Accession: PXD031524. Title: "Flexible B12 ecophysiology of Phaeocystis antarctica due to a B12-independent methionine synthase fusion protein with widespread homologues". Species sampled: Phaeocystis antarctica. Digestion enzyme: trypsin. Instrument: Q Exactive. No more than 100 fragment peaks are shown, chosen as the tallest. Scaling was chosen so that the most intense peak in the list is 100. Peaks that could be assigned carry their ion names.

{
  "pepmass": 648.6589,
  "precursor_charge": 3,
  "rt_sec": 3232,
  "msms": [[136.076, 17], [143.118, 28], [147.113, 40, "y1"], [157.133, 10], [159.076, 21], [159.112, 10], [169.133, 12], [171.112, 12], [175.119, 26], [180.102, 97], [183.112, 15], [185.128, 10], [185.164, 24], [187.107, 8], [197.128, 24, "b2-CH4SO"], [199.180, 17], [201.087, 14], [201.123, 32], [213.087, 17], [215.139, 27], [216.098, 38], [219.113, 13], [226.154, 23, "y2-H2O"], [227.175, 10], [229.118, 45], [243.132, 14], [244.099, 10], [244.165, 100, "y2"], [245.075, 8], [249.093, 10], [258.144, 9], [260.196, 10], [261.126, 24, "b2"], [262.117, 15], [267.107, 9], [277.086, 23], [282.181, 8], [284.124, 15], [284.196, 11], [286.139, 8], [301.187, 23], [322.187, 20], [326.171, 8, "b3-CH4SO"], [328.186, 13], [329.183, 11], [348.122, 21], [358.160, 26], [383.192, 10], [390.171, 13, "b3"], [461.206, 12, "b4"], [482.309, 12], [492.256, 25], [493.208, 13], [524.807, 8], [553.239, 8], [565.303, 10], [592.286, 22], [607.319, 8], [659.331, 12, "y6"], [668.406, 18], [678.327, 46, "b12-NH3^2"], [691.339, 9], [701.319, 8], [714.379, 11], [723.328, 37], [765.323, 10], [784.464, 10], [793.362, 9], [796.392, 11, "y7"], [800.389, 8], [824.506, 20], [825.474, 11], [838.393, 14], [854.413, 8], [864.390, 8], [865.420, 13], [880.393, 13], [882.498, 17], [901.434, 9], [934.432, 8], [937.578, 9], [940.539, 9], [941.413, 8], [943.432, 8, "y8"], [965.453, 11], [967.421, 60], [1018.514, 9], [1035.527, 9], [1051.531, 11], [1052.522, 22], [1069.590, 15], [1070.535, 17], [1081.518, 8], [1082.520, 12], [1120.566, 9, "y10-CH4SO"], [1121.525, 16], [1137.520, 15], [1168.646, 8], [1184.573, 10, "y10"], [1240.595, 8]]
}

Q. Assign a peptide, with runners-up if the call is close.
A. IM[+15.9949]EALSVLQM[+15.9949]HSDNVPK
Match confidence: firm
Competing matches: none

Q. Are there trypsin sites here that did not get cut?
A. No, none.

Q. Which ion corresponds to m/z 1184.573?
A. The peak at m/z 1184.573 belongs to y10, i.e. the last 10 residues (LQMHSDNVPK), charge 1+.